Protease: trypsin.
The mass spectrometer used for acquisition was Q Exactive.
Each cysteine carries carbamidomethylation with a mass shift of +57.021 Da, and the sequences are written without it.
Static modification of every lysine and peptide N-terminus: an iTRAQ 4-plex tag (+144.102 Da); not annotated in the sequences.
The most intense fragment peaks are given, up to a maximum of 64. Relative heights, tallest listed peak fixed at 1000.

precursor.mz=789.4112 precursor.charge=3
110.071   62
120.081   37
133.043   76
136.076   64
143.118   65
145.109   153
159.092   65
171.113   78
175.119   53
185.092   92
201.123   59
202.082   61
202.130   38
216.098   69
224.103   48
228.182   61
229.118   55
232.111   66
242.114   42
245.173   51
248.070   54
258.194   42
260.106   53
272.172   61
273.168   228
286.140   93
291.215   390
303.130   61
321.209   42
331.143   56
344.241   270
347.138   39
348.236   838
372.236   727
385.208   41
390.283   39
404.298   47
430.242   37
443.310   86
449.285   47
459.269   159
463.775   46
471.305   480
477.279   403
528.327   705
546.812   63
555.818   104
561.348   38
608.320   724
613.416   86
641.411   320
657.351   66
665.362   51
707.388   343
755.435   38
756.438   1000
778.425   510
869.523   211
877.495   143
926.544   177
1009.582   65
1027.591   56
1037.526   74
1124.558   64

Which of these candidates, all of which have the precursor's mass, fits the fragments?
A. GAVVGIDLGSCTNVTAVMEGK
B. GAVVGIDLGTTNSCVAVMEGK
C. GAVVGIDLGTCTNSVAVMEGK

B, that is, GAVVGIDLGTTNSCVAVMEGK.

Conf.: high, 99%
Peak assignments: 133.04 is immonium C(cam); 143.12 is int. AV-CO; 145.11 is intact tag; 171.11 is int. AV; 201.12 is int. ID-CO; 202.08 is int. NS; 202.13 is b1; 216.10 is int. TN; 229.12 is int. ID; 232.11 is int. CV-CO; 245.17 is a2; 248.07 is int. SC; 260.11 is int. CV; 273.17 is b2; 286.14 is int. GID; 291.22 is y1; 303.13 is int. TNS; 331.14 is int. CVA; 344.24 is a3; 347.14 is int. SCV; 348.24 is y2; 372.24 is b3; 385.21 is int. VGID; 430.24 is y7-H2O++; 443.31 is a4; 459.27 is y3-H2O; 471.31 is b4; 477.28 is y3; 528.33 is b5; 608.32 is y4; 613.42 is a6; 641.41 is b6; 707.39 is y5; 756.44 is b7; 778.43 is y6; 869.52 is b8; 877.50 is y7; 926.54 is b9; 1009.58 is b10-H2O; 1027.59 is b10; 1037.53 is y8; 1124.56 is y9